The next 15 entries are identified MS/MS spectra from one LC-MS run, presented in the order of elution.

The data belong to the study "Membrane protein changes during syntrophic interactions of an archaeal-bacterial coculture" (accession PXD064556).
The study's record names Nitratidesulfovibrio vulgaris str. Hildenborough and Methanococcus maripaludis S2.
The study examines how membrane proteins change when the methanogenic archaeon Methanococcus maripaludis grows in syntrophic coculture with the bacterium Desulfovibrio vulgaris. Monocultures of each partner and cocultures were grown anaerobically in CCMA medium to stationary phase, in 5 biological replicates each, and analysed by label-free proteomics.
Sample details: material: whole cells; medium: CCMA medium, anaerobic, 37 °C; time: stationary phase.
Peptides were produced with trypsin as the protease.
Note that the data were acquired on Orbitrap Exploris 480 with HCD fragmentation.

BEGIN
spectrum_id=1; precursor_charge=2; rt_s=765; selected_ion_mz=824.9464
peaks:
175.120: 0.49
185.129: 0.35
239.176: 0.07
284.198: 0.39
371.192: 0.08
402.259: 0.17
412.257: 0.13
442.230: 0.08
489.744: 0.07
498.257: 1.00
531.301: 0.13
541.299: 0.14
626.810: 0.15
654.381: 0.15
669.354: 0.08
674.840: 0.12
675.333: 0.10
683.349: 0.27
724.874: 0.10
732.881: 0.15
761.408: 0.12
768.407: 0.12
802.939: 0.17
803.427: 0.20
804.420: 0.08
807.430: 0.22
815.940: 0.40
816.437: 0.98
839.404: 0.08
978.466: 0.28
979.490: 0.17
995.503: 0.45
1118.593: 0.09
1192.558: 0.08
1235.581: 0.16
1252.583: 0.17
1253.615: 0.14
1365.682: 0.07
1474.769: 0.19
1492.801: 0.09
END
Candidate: IAVIGAEPHTEEARR - high
Modified residues: none
Matched intensity: 74%
Fragment matches: {"175.120": "y(1)", "185.129": "b(2)", "284.198": "b(3)", "371.192": "int. IGAE", "402.259": "y(3)", "489.744": "y(8)-NH3²⁺", "498.257": "y(8)²⁺", "531.301": "y(4)", "626.810": "y(11)²⁺", "654.381": "b(7)", "674.840": "y(12)-NH3²⁺", "683.349": "y(12)²⁺", "732.881": "y(13)²⁺", "768.407": "y(14)²⁺", "815.940": "precursor-H2O²⁺", "816.437": "precursor-NH3²⁺", "978.466": "y(8)-NH3", "995.503": "y(8)", "1118.593": "b(11)", "1235.581": "y(11)-NH3", "1365.682": "y(12)", "1474.769": "b(14)"}

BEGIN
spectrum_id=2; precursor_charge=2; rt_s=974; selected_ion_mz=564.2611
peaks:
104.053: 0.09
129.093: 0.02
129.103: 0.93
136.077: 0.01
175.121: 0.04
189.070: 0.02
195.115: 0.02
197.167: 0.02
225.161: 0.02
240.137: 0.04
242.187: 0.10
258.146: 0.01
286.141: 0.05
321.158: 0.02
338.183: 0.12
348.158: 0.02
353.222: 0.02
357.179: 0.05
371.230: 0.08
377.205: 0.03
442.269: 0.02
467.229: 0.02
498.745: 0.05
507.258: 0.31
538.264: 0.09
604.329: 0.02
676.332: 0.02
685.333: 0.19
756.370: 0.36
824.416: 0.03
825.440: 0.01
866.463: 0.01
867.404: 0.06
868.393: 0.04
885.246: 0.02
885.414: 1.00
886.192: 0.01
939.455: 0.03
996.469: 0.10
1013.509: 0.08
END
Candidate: MGDGYNITEK - fairly high
Modified residues: none
Matched intensity: 32%
Fragment matches: {"104.053": "Imm-M", "129.103": "y(1)-H2O", "136.077": "Imm-Y", "189.070": "b(2)", "258.146": "y(2)-H2O", "377.205": "y(3)", "498.745": "y(9)²⁺", "604.329": "y(5)", "824.416": "y(7)", "939.455": "y(8)", "996.469": "y(9)"}
Likely co-fragmented peptide: IKEAFAEYR (2+, m/z 563.80): y(1) 175.121, b(2) 242.187, y(2) 338.183, b(3) 371.230, b(4) 442.269, y(3) 467.229, y(4) 538.264, y(5) 685.333, y(6) 756.370, y(7) 885.414, y(8) 1013.509

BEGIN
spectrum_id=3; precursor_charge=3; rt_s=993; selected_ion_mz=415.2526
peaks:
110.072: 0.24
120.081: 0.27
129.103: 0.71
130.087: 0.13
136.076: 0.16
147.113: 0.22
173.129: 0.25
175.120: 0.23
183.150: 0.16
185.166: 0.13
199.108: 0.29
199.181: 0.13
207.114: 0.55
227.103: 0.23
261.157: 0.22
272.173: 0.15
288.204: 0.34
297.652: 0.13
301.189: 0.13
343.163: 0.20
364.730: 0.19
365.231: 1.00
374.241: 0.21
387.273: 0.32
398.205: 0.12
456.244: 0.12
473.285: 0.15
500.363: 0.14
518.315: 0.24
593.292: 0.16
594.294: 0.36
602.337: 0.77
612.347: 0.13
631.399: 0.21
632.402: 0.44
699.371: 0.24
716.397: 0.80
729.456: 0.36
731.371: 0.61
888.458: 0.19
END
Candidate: TVKTEANLVIR - fairly high
Modified residues: none
Matched intensity: 11%
Fragment matches: {"173.129": "a(2)", "175.120": "y(1)", "288.204": "y(2)", "387.273": "y(3)", "500.363": "y(4)"}

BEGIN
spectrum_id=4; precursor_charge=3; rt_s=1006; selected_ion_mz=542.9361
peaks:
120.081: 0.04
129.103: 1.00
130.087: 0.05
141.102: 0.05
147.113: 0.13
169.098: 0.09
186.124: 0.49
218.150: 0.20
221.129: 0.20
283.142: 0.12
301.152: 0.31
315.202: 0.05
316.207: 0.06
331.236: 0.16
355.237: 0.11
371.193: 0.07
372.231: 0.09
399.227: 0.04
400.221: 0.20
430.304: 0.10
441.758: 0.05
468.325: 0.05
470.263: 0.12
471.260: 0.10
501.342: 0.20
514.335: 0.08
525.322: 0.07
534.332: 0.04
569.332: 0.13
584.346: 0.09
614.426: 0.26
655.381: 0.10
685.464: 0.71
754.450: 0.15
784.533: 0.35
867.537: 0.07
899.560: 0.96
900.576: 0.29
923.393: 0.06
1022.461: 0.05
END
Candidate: TFEVKVTDTSGDEAK - fairly high
Modified residues: none
Matched intensity: 23%
Fragment matches: {"120.081": "Imm-F", "129.103": "y(1)-H2O", "130.087": "y(1)-NH3", "147.113": "y(1)", "218.150": "y(2)", "221.129": "a(2)", "923.393": "y(9)", "1022.461": "y(10)"}
Likely co-fragmented peptide: GKDVAIAVIAK (2+, m/z 542.84): b(2) 186.124, b(3) 301.152, y(3) 331.236, b(4) 400.221, y(4) 430.304, y(5) 501.342, y(6) 614.426, b(7) 655.381, y(7) 685.464, b(8) 754.450, y(8) 784.533, y(9) 899.560

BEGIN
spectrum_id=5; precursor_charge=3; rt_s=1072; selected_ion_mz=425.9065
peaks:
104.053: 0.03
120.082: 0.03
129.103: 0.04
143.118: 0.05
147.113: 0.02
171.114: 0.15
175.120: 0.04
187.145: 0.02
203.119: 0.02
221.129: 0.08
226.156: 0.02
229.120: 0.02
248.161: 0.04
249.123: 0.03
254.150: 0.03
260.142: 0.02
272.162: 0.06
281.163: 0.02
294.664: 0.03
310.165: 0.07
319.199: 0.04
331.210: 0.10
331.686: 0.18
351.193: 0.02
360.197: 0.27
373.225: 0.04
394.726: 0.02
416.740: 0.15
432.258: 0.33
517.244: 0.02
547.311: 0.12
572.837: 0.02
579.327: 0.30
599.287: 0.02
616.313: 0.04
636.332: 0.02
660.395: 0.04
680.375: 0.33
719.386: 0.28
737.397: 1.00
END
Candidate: MKEQVIDIATK - fairly high
Modified residues: none
Matched intensity: 11%
Fragment matches: {"104.053": "Imm-M", "129.103": "y(1)-H2O", "147.113": "y(1)", "248.161": "y(2)", "260.142": "b(2)", "319.199": "y(3)", "517.244": "b(4)", "547.311": "y(5)", "572.837": "y(10)²⁺", "599.287": "b(5)-NH3", "616.313": "b(5)", "660.395": "y(6)"}
Likely co-fragmented peptide: IGTFTGVR (2+, m/z 425.75): b(2) 171.114, y(1) 175.120, b(3) 272.162, y(3) 331.210, y(4) 432.258, y(5) 579.327, y(6) 680.375, y(7) 737.397

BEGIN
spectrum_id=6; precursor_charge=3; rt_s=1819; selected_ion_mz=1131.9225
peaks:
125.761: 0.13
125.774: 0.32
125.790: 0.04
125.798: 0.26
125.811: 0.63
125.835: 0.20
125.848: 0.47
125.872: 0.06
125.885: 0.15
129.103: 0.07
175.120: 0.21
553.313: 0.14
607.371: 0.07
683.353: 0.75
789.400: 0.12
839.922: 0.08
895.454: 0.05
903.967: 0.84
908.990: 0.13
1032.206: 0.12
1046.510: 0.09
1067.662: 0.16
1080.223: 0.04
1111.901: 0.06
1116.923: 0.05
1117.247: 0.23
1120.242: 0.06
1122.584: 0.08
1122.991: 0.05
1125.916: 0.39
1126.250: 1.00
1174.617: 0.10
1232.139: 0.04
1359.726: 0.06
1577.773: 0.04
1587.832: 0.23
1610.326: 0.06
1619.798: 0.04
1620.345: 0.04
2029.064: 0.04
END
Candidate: GLETSSSLRDTLVLDKTPDMEAAQVEIYRR - fairly high
Modified residues: none
Matched intensity: 59%
Fragment matches: {"175.120": "y(1)", "553.313": "y(9)²⁺", "607.371": "y(4)", "683.353": "y(11)²⁺", "789.400": "y(13)²⁺", "839.922": "y(14)²⁺", "895.454": "y(15)-NH3²⁺", "903.967": "y(15)²⁺", "908.990": "b(17)²⁺", "1032.206": "y(27)³⁺", "1046.510": "b(10)", "1125.916": "precursor-H2O³⁺", "1126.250": "precursor-NH3³⁺", "1174.617": "y(20)²⁺", "1232.139": "y(21)²⁺", "1359.726": "b(13)", "1577.773": "y(13)", "1587.832": "b(15)", "1610.326": "b(29)²⁺", "2029.064": "b(19)"}

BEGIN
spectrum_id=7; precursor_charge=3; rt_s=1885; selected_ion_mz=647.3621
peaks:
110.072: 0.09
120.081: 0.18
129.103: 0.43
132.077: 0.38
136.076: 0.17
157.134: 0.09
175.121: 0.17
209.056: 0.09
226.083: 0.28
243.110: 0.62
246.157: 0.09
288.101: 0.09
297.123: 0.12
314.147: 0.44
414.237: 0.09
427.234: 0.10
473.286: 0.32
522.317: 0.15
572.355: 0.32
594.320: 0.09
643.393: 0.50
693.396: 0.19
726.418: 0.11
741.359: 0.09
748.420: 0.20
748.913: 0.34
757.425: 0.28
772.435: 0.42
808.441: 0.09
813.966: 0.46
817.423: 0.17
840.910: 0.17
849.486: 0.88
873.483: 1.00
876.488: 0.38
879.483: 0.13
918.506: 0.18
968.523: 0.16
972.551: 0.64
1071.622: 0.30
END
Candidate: NQALQGEKVVTEAVNAIR - high
Modified residues: none
Matched intensity: 72%
Fragment matches: {"175.121": "y(1)", "226.083": "b(2)-NH3", "243.110": "b(2)", "297.123": "b(3)-NH3", "314.147": "b(3)", "414.237": "int. GEKV", "427.234": "b(4)", "473.286": "y(4)", "572.355": "y(5)", "643.393": "y(6)", "693.396": "y(13)²⁺", "741.359": "b(7)", "748.420": "y(14)-H2O²⁺", "748.913": "y(14)-NH3²⁺", "757.425": "y(14)²⁺", "772.435": "y(7)", "813.966": "y(15)²⁺", "849.486": "y(16)²⁺", "873.483": "y(8)", "968.523": "b(9)", "972.551": "y(9)", "1071.622": "y(10)"}

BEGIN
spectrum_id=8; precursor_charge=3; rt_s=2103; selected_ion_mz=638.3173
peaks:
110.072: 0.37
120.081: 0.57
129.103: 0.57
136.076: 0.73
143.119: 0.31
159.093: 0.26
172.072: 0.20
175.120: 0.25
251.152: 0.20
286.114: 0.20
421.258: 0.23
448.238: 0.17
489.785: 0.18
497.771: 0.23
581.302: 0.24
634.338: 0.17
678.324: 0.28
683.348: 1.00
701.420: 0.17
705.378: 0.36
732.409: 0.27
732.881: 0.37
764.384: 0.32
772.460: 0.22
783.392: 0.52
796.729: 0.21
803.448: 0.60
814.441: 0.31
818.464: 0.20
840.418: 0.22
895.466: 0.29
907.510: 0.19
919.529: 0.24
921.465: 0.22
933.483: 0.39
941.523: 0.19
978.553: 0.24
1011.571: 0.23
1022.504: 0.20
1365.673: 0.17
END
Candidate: NGNYVGFDIDIAKEMAR - high
Modified residues: none
Matched intensity: 39%
Fragment matches: {"120.081": "Imm-F", "136.076": "Imm-Y", "172.072": "b(2)", "175.120": "y(1)", "286.114": "b(3)", "581.302": "y(10)²⁺", "634.338": "y(5)", "683.348": "y(12)²⁺", "705.378": "y(6)", "732.881": "y(13)²⁺", "818.464": "y(7)", "933.483": "y(8)", "1365.673": "y(12)"}
Likely co-fragmented peptide: AVLHPVDAPPAEWKNPLDAFTHTLEHER (5+, m/z 638.93): b(4) 421.258, b(7) 732.409, b(8) 803.448, y(8) 1022.504

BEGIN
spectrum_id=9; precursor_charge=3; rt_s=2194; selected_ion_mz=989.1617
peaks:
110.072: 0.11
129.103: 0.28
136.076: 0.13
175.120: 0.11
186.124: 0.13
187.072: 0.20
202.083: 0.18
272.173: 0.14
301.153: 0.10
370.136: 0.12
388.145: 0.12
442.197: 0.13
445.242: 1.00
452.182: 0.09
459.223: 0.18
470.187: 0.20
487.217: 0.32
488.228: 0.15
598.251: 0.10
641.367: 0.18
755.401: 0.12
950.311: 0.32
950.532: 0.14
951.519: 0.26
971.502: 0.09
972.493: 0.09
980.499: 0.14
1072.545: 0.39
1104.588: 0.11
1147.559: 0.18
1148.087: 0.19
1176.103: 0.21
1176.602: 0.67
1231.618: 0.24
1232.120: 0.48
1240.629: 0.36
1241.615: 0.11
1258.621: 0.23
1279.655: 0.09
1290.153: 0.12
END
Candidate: GESNVQGSTDQGLLAHIWPGYNPVPNSK - fairly high
Modified residues: none
Matched intensity: 63%
Fragment matches: {"110.072": "Imm-H", "129.103": "y(1)-H2O", "136.076": "Imm-Y", "187.072": "b(2)", "202.083": "int. SN", "301.153": "int. SNV", "370.136": "b(4)-H2O", "388.145": "b(4)", "445.242": "y(4)", "459.223": "a(5)", "470.187": "b(5)-NH3", "487.217": "b(5)", "598.251": "b(6)-NH3", "641.367": "y(6)", "755.401": "y(7)", "1072.545": "y(10)", "1176.103": "y(22)²⁺", "1231.618": "y(23)-NH3²⁺", "1232.120": "y(23)-NH3²⁺ iso1", "1240.629": "y(11)-H2O", "1241.615": "y(11)-NH3", "1258.621": "y(11)"}

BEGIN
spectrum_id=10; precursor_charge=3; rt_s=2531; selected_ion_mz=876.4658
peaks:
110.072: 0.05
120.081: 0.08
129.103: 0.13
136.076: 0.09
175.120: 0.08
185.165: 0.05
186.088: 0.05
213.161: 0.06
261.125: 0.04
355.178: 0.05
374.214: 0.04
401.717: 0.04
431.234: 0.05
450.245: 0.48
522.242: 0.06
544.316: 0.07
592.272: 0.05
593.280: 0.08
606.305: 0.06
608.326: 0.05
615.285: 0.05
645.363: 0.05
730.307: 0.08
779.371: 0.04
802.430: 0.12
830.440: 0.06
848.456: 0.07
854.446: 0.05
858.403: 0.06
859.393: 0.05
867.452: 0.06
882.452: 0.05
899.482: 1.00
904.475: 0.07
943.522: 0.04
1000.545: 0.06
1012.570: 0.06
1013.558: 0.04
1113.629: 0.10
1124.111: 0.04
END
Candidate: GLPYLTAGGAVLSNAETLPPVGVSMGR - fairly high
Modified residues: none
Matched intensity: 67%
Fragment matches: {"136.076": "Imm-Y", "175.120": "y(1)", "185.165": "int. VL-CO", "186.088": "int. NA", "213.161": "int. VL", "261.125": "int. PY", "401.717": "y(8)²⁺", "431.234": "b(4)", "450.245": "y(9)²⁺", "544.316": "b(5)", "606.305": "y(6)", "645.363": "b(6)", "802.430": "y(8)", "830.440": "b(9)", "882.452": "y(9)-NH3", "899.482": "y(9)", "1000.545": "b(11)", "1012.570": "y(10)", "1113.629": "b(12)"}

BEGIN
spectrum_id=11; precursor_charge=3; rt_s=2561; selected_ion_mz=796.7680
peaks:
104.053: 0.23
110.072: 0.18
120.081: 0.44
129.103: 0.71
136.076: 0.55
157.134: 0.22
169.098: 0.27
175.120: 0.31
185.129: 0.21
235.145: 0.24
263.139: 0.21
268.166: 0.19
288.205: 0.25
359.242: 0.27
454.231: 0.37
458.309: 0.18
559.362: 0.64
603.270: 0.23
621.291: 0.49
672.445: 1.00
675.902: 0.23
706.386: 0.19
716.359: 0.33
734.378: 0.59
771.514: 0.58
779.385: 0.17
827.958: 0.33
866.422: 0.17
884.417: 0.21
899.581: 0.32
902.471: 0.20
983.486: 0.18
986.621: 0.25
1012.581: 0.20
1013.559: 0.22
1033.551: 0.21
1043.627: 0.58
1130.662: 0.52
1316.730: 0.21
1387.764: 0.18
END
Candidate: YGTDALIPAVADASGSQVITVALR - high
Modified residues: none
Matched intensity: 69%
Fragment matches: {"136.076": "Imm-Y", "157.134": "int. AL-CO", "169.098": "int. PA", "175.120": "y(1)", "185.129": "int. AL", "268.166": "int. PAV", "288.205": "y(2)", "359.242": "y(3)", "454.231": "int. PAVAD", "458.309": "y(4)", "559.362": "y(5)", "621.291": "b(6)", "672.445": "y(6)", "706.386": "a(7)", "716.359": "b(7)-H2O", "734.378": "b(7)", "771.514": "y(7)", "827.958": "y(17)²⁺", "899.581": "y(8)", "902.471": "b(9)", "1043.627": "y(10)", "1130.662": "y(11)", "1316.730": "y(13)", "1387.764": "y(14)"}

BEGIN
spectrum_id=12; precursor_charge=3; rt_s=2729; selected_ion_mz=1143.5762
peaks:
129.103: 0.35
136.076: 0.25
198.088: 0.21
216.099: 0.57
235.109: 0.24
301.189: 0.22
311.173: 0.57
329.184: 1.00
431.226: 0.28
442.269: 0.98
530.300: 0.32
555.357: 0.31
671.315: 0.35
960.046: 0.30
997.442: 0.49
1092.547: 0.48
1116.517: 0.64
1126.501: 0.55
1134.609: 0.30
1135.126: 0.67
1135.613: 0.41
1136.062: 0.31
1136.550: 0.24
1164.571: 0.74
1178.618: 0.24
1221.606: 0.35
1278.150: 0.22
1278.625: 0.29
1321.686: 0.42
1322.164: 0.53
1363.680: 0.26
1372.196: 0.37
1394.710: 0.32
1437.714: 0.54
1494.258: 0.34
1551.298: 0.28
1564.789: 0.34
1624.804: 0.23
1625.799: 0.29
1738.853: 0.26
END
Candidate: NTIIIMTSNIGSPYMLDGISEGGEFLSGVREK - fairly high
Modified residues: none
Matched intensity: 54%
Fragment matches: {"129.103": "y(1)-H2O", "136.076": "Imm-Y", "198.088": "b(2)-H2O", "216.099": "b(2)", "301.189": "a(3)", "311.173": "b(3)-H2O", "329.184": "b(3)", "442.269": "b(4)", "555.357": "b(5)", "1092.547": "y(20)²⁺", "1136.062": "y(21)²⁺", "1164.571": "y(22)²⁺", "1178.618": "y(11)", "1278.150": "y(24)²⁺", "1363.680": "y(26)-NH3²⁺", "1372.196": "y(26)²⁺", "1394.710": "y(13)", "1437.714": "y(27)²⁺", "1494.258": "y(28)²⁺", "1564.789": "y(15)"}

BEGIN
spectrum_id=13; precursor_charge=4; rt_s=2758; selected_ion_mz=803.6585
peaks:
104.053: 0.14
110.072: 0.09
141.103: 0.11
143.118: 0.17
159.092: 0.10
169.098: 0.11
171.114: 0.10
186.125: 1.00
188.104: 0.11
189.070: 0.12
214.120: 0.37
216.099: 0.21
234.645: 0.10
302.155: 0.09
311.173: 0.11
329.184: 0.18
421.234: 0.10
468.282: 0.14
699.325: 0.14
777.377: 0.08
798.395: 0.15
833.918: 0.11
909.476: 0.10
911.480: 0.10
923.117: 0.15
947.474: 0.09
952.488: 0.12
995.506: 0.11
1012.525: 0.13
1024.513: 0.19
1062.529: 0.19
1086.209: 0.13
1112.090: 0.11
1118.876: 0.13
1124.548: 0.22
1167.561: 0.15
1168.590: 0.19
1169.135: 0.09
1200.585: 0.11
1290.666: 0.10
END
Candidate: NTLVQQEWEDTDREIAGTLTLVYDHHK - fairly high
Modified residues: none
Matched intensity: 24%
Fragment matches: {"110.072": "Imm-H", "159.092": "Imm-W", "188.104": "a(2)", "216.099": "b(2)", "311.173": "b(3)-H2O", "329.184": "b(3)", "421.234": "y(3)", "699.325": "y(5)", "798.395": "y(6)", "911.480": "y(7)", "995.506": "y(8)-NH3", "1012.525": "y(8)"}

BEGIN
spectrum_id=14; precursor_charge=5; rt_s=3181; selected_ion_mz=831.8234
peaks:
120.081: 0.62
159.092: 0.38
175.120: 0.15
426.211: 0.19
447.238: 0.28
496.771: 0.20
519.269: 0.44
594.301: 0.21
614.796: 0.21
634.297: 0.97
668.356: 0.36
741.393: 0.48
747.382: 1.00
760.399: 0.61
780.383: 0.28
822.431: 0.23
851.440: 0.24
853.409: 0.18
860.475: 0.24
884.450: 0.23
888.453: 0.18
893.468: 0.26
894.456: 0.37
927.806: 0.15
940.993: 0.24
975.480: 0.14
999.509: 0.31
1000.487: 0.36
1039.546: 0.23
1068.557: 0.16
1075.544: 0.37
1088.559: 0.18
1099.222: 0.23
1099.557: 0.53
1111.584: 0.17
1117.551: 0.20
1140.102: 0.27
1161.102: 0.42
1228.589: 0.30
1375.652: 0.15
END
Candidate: LHTVDGETFIDFVESWGPMLLGHTHPEVTAAVHAAVDR - fairly high
Modified residues: none
Matched intensity: 45%
Fragment matches: {"120.081": "Imm-F", "159.092": "Imm-W", "175.120": "y(1)", "496.771": "y(10)-H2O²⁺", "614.796": "b(11)²⁺", "668.356": "y(6)", "741.393": "y(21)³⁺", "760.399": "y(22)³⁺", "822.431": "y(23)³⁺", "851.440": "y(24)³⁺", "853.409": "b(8)", "884.450": "y(17)²⁺", "894.456": "y(25)³⁺", "940.993": "y(18)²⁺", "1000.487": "b(9)", "1111.584": "y(21)²⁺", "1140.102": "y(22)²⁺", "1228.589": "b(11)", "1375.652": "b(12)"}
Likely co-fragmented peptide: RPGDPAWLVADSTLAERELGWKPSFTDIDAIIDSAWR (5+, m/z 831.82): b(4) 426.211, y(4) 519.269, b(6) 594.301, y(5) 634.297, y(6) 747.382, b(7) 780.383, b(8) 893.468

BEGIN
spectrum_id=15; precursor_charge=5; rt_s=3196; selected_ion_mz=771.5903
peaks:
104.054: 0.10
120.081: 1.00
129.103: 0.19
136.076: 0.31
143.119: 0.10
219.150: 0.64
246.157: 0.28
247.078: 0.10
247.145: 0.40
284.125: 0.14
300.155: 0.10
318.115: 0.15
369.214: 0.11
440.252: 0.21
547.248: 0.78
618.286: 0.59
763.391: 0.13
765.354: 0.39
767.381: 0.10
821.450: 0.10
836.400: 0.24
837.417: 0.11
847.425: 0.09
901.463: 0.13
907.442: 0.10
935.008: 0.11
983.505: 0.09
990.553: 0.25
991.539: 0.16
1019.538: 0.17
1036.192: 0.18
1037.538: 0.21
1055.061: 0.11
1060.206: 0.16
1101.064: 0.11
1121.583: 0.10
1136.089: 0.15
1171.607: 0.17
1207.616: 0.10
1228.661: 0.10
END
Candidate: FVMDALAPVFGDRVWTVVGHRADMIYAAFAGEDAR - fairly high
Modified residues: none
Matched intensity: 60%
Fragment matches: {"104.054": "Imm-M", "120.081": "Imm-F", "136.076": "Imm-Y", "219.150": "a(2)", "246.157": "y(2)", "247.078": "int. MD", "247.145": "b(2)", "300.155": "int. DAL", "318.115": "int. MDA", "547.248": "y(5)", "618.286": "y(6)", "765.354": "y(7)", "836.400": "y(8)", "1036.192": "y(28)³⁺"}